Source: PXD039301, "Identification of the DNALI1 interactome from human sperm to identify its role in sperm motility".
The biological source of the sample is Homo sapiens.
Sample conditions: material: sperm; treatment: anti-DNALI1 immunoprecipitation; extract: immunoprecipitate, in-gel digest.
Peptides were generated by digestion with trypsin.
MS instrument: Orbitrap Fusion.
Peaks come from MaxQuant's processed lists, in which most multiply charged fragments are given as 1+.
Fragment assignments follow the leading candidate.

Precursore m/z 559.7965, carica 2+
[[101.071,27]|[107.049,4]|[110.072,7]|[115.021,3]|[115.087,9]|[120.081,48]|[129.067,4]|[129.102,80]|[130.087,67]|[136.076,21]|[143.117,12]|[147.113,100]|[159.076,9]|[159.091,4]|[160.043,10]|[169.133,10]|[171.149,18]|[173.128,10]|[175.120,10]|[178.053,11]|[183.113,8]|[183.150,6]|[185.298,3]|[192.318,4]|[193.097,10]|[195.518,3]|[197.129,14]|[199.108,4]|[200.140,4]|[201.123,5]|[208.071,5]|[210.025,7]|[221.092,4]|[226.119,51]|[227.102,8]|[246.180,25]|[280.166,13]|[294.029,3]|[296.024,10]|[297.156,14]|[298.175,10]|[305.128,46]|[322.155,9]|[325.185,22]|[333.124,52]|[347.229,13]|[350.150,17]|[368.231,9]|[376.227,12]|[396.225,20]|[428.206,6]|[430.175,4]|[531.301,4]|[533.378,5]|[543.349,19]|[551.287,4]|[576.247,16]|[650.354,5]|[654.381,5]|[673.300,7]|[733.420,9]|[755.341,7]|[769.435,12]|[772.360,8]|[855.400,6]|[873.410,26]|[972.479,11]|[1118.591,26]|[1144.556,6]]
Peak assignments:
- immonium F, 120.081
- y_1-H2O, 129.102
- y_1-NH3, 130.087
- immonium Y, 136.076
- y_1, 147.113
- int(PV-CO), 169.133
- int(VT-CO), 173.128
- int(VT-H2O), 183.113
- a_2, 193.097
- int(PV), 197.129
- int(VT), 201.123
- b_2, 221.092
- y_2, 246.180
- int(PVT-H2O), 280.166
- int(PVT), 298.175
- y_3, 347.229
- b_3-H2O, 350.150
- y_7^2+, 376.227
- y_5, 543.349
- precursor-NH3^2+, 551.287
- b_5, 576.247
- y_6, 654.381
- b_6, 673.300
- y_7-H2O, 733.420
- b_7, 772.360
- b_8-H2O, 855.400
- b_8, 873.410
- b_9, 972.479
- precursor, 1118.591
Peptide: GYFPE[-18.0106]PVTVK, 0.85
Modified residues: dehydration on E5 | Precursor mass error: -2.1 ppm | Bond coverage: 8 of 9 | Observed mass: 1117.578 Da | Order not fixed by the main ion series: G1-Y2